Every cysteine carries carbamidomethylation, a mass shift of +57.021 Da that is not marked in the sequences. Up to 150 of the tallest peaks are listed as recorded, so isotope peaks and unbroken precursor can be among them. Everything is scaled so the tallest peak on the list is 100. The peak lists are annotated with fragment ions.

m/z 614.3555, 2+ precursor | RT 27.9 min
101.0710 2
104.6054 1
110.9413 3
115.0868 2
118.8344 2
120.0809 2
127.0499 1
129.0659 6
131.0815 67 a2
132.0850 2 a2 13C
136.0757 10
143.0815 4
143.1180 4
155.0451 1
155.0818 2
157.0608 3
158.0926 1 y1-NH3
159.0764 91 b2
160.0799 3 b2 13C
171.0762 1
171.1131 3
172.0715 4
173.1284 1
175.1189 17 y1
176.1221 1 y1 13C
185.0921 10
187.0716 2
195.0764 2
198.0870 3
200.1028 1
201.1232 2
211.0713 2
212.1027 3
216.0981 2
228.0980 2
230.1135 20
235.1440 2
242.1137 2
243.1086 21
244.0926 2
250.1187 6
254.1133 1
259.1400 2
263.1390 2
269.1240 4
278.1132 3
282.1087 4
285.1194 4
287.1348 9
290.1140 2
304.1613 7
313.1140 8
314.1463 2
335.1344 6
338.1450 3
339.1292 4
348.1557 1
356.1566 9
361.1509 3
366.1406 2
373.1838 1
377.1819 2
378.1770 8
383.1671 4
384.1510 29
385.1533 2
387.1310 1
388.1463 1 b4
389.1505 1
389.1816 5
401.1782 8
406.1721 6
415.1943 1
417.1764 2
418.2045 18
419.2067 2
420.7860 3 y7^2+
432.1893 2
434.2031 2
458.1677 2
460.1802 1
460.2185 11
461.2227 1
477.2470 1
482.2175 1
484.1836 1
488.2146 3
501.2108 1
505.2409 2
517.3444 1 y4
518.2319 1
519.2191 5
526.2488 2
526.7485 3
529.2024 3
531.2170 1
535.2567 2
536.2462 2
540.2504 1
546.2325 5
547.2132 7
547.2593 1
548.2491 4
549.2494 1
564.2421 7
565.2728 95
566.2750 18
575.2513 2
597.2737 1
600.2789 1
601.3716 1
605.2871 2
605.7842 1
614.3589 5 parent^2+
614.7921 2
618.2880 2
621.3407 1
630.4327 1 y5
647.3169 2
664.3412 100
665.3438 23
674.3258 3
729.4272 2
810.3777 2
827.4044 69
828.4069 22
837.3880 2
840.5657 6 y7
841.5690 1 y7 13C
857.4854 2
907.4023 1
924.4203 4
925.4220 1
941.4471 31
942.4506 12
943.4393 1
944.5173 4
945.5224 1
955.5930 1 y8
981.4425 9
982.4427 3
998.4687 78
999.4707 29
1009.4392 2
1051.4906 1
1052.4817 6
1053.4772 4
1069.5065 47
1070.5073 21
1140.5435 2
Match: TGNDPIITLKR (prob. 0.75); another sequence or form (prob. 0.25)
Observed mass: 1226.696 Da

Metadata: Protease for the digest: trypsin. Instrument: Orbitrap Exploris 480 (fragmentation by HCD).